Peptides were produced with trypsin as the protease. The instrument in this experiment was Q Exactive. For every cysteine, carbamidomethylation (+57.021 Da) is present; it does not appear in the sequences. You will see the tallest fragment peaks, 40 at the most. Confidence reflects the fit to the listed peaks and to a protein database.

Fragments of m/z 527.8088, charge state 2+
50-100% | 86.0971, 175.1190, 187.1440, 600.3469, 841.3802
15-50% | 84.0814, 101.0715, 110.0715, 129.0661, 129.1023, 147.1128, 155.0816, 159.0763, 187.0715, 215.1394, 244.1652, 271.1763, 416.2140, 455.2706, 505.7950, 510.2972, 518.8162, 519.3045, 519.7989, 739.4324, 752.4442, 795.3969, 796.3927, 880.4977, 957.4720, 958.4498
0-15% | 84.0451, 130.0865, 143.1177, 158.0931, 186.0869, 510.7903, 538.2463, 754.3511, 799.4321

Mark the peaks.
ion	m/z
y1 +R	175.1190
y5	600.3469
b2 +GA	129.0661
b3 +G	186.0869
b5 +LR	455.2706
b8 +PTV	752.4442
b9 +Q	880.4977
y6-NH3	739.4324
a2	101.0715
a3	158.0931
parent-NH3++	519.3045
imm(Q-NH3)	84.0451
imm(L/I)	86.0971

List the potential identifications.
GAGLRPTVQR, 0.98